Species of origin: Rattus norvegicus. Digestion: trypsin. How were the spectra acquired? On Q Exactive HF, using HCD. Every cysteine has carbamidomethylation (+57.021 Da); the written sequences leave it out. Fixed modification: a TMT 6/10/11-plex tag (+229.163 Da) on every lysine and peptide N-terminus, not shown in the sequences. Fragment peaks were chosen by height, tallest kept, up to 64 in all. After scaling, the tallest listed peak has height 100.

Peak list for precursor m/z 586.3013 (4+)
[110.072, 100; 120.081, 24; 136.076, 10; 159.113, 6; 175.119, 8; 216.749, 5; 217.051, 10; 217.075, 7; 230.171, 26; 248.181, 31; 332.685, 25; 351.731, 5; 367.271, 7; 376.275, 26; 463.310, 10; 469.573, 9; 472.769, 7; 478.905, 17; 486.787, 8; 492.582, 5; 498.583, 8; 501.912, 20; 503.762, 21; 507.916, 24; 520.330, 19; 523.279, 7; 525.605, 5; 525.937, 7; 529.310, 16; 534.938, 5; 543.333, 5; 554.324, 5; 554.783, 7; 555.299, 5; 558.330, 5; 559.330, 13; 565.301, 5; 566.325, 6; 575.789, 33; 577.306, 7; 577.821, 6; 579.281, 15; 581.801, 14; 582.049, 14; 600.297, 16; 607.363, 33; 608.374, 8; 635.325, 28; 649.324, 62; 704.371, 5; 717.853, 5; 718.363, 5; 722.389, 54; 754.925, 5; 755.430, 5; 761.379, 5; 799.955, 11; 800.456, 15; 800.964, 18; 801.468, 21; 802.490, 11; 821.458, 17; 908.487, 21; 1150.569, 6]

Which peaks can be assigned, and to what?
immonium H	110.072
b(10)++	649.324
y(5)	722.389
b(9)++	575.789
y(4)	607.363
y(1)	376.275
whole tag	230.171
b(3)++	332.685
b(12)+++	507.916
immonium F	120.081
b(7)++	503.762
y(7)	908.487
y(3)	520.330
y(6)	821.458
b(11)+++	478.905
b(14)+++	579.281
prec-NH3++++	582.049
prec-H2O++++	581.801
y(2)	463.310
immonium Y	136.076
y(8)++	523.279
b(9)	1150.569
b(11)++	717.853

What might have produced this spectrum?
RYDGGLDSGFHSVDSGSK, secure

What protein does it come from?
Leucine rich repeats and calponin homology domain containing 4 (Sap25, A0A8I6AJ79), residues 395 to 412 (other genes whose proteins hold it: 1).

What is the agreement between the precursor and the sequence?
Calculated m/z 586.2999 implies an error of +2.4 ppm.

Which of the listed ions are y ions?
y1, y2, y3, y4, y5, y6, y7 and y8.